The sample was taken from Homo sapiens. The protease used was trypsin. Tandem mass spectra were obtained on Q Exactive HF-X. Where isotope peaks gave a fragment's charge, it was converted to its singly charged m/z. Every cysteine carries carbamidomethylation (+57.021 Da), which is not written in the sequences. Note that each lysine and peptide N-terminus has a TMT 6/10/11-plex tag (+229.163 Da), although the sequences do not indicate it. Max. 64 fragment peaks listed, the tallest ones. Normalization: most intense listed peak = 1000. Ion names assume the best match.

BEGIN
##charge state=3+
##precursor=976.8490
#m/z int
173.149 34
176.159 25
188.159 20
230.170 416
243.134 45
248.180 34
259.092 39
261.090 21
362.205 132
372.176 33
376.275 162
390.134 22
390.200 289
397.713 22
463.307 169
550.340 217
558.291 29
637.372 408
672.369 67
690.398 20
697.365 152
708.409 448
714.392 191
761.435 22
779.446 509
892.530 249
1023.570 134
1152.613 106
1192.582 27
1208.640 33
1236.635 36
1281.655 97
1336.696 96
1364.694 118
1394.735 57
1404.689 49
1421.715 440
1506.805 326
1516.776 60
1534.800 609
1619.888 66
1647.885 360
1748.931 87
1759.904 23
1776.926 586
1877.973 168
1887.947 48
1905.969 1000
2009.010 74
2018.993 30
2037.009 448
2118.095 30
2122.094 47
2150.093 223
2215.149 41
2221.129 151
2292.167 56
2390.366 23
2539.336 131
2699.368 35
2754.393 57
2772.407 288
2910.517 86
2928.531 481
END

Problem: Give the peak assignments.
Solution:
y1 +K: 376.275
y2 +S: 463.307
y3 +S: 550.340
y4 +S: 637.372
y5 +A: 708.409
y6 +A: 779.446
y7 +L: 892.530
y8 +M: 1023.570
y9 +E: 1152.613
y10 +E: 1281.655
y11 +L: 1394.735
y19: 2118.095
y20 +P: 2215.149
y23 +PAR: 2539.336
b1 +C: 390.200
b3 +PA: 558.291
b4 +R: 714.392
b10: 1236.635
b11 +Q: 1364.694
b12 +G: 1421.715
b13 +L: 1534.800
b14 +L: 1647.885
b15 +E: 1776.926
b16 +E: 1905.969
b17 +M: 2037.009
b18 +L: 2150.093
b19 +A: 2221.129
b20 +A: 2292.167
y5-18: 690.398
y6-18: 761.435
b4-17: 697.365
b5-17^2+: 397.713
b12-17: 1404.689
b13-18: 1516.776
b15-17: 1759.904
b16-18: 1887.947
b17-18: 2018.993
a1: 362.205
a10: 1208.640
a11: 1336.696
a13: 1506.805
a14: 1619.888
a15: 1748.931
a16: 1877.973
a17: 2009.010
a18: 2122.094
prec: 2928.531
internal LE: 243.134
internal EE: 259.092
internal EM: 261.090
internal LEE: 372.176
internal EEM: 390.134
cleaved tag: 230.170

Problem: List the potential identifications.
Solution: {"CPARPPPSGSQGLLEEMLAASSSK": 0.99}

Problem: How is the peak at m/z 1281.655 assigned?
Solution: The ion y10 accounts for m/z 1281.655: the last 10 residues (EEMLAASSSK), charge 1+.